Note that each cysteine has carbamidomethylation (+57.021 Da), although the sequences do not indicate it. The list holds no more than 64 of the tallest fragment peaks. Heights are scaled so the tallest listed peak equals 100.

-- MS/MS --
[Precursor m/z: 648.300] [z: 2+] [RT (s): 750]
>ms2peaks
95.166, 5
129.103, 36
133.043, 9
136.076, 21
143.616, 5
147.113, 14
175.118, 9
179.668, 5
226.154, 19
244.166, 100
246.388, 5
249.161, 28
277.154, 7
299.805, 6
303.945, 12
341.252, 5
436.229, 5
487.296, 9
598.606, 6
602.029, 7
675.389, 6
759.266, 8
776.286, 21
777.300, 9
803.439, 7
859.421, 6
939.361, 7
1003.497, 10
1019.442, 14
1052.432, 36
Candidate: LYCENEKDPK (prob. 99%)
Monoisotopic mass: 1294.5864 Da | Bonds covered: 4 of 9 | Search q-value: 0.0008 | Protein match: Isoleucine--tRNA ligase, mitochondrial (Iars2, Q8BIJ6) | Position in protein: 806-815 | Protein's organism: Mus musculus | Order not fixed by the main ion series: L1-Y2, E4-D8
Assigned peaks:
y(1)-18	129.103
imm. C(cam)	133.043
imm. Y	136.076
y(1)	147.113
y(2)-18	226.154
y(2)	244.166
a(2)	249.161
b(2)	277.154
y(7)	859.421
y(8)	1019.442
b(8)	1052.432

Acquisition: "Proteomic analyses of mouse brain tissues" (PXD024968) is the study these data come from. Sampled organism(s): Mus musculus. Digested with trypsin. Instrument: Q Exactive HF (fragmentation by HCD).